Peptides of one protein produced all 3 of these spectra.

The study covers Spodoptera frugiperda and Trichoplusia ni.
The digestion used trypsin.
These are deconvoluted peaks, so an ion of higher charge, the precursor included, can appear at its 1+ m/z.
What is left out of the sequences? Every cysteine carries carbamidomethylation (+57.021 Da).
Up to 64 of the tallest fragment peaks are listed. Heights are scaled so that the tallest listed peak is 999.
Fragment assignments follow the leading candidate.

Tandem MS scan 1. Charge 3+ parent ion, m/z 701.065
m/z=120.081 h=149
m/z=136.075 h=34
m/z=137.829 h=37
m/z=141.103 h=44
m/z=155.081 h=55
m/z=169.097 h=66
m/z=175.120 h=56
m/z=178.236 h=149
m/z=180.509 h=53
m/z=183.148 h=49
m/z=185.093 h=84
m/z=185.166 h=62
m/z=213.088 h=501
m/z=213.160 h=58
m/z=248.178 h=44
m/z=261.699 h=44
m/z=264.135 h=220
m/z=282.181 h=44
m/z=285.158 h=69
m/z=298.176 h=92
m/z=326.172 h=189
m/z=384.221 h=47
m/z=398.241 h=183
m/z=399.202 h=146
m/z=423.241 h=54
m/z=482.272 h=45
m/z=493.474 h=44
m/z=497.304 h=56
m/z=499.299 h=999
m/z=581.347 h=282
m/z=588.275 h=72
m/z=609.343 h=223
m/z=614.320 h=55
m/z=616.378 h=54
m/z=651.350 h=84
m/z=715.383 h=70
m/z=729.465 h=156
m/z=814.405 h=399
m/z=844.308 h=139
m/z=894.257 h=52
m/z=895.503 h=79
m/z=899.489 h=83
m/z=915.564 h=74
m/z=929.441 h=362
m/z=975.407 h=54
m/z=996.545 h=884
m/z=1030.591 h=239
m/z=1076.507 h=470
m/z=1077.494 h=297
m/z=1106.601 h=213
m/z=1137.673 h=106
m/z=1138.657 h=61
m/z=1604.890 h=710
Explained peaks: [(175.12, "y1"), (499.30, "y4"), (614.32, "y5"), (715.38, "y6"), (899.49, "y8"), (996.55, "y9"), (1604.89, "y15"), (213.16, "b2"), (398.24, "b4"), (497.30, "b5"), (895.50, "b9"), (482.27, "y4-NH3"), (185.17, "a2"), (282.18, "int LPA"), (285.16, "int VQG"), (399.20, "int PPFG"), (609.34, "int PPFGPL"), (120.08, "immonium F")]
Possible peptides: {"IVQGVPPFGPLPALTDPNIR": "almost certain, 99%"}

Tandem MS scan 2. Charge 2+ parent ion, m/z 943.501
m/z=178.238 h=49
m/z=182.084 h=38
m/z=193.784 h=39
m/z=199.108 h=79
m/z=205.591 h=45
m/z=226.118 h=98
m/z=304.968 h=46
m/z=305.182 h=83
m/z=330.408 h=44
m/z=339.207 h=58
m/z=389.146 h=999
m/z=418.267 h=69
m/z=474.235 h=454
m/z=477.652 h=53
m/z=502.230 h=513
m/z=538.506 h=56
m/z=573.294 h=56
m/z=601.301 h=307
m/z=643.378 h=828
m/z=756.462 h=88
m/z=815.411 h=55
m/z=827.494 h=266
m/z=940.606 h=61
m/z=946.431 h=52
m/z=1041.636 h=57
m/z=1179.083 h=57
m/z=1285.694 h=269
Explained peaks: [(305.18, "y3"), (418.27, "y4"), (643.38, "y6"), (756.46, "y7"), (827.49, "y8"), (1041.64, "y10"), (1285.69, "y12"), (389.15, "b3"), (502.23, "b4"), (601.30, "b5"), (474.24, "a4"), (226.12, "int PQ")]
Possible peptides: {"[Gln->pyro-Glu]-QYNLVDETIALPQISAK": "almost certain, 99%"}

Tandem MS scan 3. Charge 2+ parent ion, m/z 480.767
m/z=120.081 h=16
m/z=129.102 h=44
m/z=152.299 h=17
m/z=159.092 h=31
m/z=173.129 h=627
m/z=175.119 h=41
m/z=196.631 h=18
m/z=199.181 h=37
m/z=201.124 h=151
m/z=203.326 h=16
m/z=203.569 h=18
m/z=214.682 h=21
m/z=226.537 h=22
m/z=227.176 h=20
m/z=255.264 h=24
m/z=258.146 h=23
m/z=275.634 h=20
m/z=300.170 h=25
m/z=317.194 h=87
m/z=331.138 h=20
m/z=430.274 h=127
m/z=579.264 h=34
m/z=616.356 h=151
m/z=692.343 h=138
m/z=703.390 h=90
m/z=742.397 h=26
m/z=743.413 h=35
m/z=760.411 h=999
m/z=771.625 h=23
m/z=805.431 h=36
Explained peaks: [(175.12, "y1"), (317.19, "y3"), (430.27, "y4"), (616.36, "y5"), (703.39, "y6"), (760.41, "y7"), (201.12, "b2"), (258.15, "b3"), (300.17, "y3-NH3"), (742.40, "y7-H2O"), (173.13, "a2"), (331.14, "int GSW"), (159.09, "immonium W")]
Possible peptides: {"SLGSWLAAR": "almost certain, 99%"}

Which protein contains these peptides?
Beta-galactosidase (LOC113504558, A0A7E5WQU6, Trichoplusia ni).